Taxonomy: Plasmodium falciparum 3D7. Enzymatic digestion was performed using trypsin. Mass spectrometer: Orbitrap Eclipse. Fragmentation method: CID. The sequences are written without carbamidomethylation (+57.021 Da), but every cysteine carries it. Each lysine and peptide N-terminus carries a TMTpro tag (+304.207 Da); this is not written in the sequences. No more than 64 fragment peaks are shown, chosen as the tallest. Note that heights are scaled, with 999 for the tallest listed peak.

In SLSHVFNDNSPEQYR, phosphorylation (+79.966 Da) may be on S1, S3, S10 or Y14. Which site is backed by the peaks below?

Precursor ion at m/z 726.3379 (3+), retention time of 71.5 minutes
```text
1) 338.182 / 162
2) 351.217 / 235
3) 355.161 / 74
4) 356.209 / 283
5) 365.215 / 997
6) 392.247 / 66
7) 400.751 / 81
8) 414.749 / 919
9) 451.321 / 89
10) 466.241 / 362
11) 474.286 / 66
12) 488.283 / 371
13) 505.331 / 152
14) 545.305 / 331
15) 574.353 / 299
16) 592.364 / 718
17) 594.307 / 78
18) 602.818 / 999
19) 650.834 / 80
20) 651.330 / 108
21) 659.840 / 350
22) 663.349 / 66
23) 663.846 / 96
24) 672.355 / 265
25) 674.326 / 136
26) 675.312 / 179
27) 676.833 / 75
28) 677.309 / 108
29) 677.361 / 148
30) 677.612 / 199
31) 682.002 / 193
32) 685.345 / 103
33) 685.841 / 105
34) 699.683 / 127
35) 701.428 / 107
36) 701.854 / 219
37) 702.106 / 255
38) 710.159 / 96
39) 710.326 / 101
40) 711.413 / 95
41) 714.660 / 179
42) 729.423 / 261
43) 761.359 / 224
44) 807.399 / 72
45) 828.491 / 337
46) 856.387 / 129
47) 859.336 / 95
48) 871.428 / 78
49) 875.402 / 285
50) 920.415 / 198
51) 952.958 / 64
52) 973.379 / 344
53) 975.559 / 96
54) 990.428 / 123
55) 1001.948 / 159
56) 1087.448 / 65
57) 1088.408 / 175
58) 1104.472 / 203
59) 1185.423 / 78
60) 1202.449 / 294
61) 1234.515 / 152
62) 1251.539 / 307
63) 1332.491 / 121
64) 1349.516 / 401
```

Looking at y2 at 338.182, y3 at 466.241 and b13 2+ at 920.415, the match is with S10, not with Y14. b4 2+ at 365.215, b5 2+ at 414.749 and b8 2+ at 602.818 can be explained by S10 but not by S3. Supporting ion data: b4 2+ at 365.215, b5 2+ at 414.749 and b8 2+ at 602.818. Fit: S10, not S1. The peptide is SLSHVFNDNS[Phospho]PEQYR, with the modification on S10.

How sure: firm
What each peak is:
- 338.182: y2
- 466.241: y3
- 859.336: y6
- 973.379: y7
- 1088.408: y8
- 1202.449: y9
- 1349.516: y10
- 392.247: b1
- 505.331: b2
- 592.364: b3
- 729.423: b4
- 365.215: b4 2+
- 828.491: b5
- 414.749: b5 2+
- 975.559: b6
- 488.283: b6 2+
- 545.305: b7 2+
- 602.818: b8 2+
- 659.840: b9 2+
- 856.387: b12 2+
- 920.415: b13 2+
- 1001.948: b14 2+
- 674.326: y5-H2O
- 675.312: y5-NH3
- 761.359: y6-H3PO4
- 875.402: y7-H3PO4
- 990.428: y8-H3PO4
- 1104.472: y9-H3PO4
- 1185.423: y9-NH3
- 1251.539: y10-H3PO4
- 1332.491: y10-NH3
- 574.353: b3-H2O
- 711.413: b4-H2O
- 356.209: b4-H2O 2+
- 594.307: b8-NH3 2+
- 650.834: b9-H2O 2+
- 651.330: b9-NH3 2+
- 807.399: b12-H3PO4 2+
- 871.428: b13-H3PO4 2+
- 952.958: b14-H3PO4 2+
- 701.428: a4
- 355.161: internal-PEQ